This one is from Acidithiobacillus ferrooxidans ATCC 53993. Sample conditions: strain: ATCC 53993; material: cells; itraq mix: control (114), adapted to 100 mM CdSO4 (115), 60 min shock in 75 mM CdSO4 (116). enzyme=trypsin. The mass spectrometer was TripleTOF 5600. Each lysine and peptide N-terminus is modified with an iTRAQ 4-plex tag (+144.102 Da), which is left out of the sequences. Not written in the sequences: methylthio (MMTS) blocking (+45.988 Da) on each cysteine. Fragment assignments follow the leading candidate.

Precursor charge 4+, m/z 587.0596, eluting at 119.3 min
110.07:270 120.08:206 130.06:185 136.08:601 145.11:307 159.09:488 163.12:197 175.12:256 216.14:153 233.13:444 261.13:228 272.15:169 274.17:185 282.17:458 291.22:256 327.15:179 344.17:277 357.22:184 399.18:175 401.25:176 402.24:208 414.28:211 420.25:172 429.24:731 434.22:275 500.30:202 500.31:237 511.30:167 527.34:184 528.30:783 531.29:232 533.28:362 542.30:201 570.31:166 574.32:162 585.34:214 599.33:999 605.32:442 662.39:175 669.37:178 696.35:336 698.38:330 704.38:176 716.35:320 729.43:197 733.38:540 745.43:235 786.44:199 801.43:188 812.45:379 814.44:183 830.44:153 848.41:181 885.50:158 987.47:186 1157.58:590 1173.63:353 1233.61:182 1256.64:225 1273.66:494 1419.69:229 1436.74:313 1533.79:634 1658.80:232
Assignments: 599.33 -> b4, 528.30 -> b3, 429.24 -> b2, 1533.79 -> y12, 136.08 -> immonium Y, 1157.58 -> y9-NH3, 733.38 -> y5, 1273.66 -> y10, 159.09 -> immonium W, 282.17 -> b1, 605.32 -> y4, 812.45 -> b6, 716.35 -> y5-NH3, 1436.74 -> y11, 145.11 -> whole tag, 344.17 -> y2-NH3, 110.07 -> immonium H, 175.12 -> y1, 500.31 -> a3, 1419.69 -> y11-NH3, 1256.64 -> y10-NH3, 120.08 -> immonium F, 987.47 -> y7-NH3, 848.41 -> y6, 401.25 -> a2
Putative peptide: HFVAVNPYVGLRDQPFWR (99%)
Precursor error: -11.0 ppm; Backbone bonds with an ion: 11 of 17; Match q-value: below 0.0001; From protein: Probable inorganic carbon transporter subunit DabA (dabA, B5ERS0); Organism: Acidithiobacillus ferrooxidans